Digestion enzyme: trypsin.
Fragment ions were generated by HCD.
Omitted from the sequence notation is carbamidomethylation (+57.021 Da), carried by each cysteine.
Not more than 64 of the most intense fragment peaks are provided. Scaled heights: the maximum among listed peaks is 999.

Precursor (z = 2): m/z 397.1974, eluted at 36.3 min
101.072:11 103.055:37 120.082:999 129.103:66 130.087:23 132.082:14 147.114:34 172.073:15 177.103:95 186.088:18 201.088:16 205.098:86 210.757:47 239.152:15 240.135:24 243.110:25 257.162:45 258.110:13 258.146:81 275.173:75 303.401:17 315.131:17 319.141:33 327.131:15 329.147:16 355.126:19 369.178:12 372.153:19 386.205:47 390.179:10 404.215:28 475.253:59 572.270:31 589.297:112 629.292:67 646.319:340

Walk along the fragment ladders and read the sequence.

The precursor sits at m/z 397.1974 with charge 2+, so the neutral mass is 792.380 Da.

y series | from C-terminus | start H2O + H+ (19.018):
y1 147.114: +128.096 = K
y2 275.173: +128.059 = Q
y3 404.215: +129.042 = E
y4 475.253: +71.038 = A
y5 589.297: +114.044 = N
y6 646.319: +57.022 = G
From the final y ion to the full peptide (MH+): 147.07 = F

Stepping through the b ions from the N-terminus, beginning from a proton (1.007):
b2 205.098: +204.091 = possibly F + G (order not shown)
b3 319.141: +114.043 = N
b4 390.179: +71.038 = A
MH+ less water exceeds the last b ion by 385.20, corresponding to residues not identified by this step

With a calculated mass of 792.377 Da, FGNAEQK is the matched peptide.

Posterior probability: 99%
Peaks accounted for: 147.114 = y1 +K, 275.173 = y2 +Q, 404.215 = y3 +E, 475.253 = y4 +A, 589.297 = y5 +N, 646.319 = y6 +G, 205.098 = b2 +FG, 319.141 = b3 +N, 390.179 = b4 +A, 129.103 = y1-H2O, 130.087 = y1-NH3, 257.162 = y2-H2O, 258.146 = y2-NH3, 386.205 = y3-H2O, 572.270 = y5-NH3, 629.292 = y6-NH3, 177.103 = a2, 172.073 = internal GN, 186.088 = internal NA, 201.088 = internal AE, 243.110 = internal GNA, 258.110 = internal EQ, 315.131 = internal NAE, 329.147 = internal AEQ, 372.153 = internal GNAE, 101.072 = imm Q, 120.082 = imm F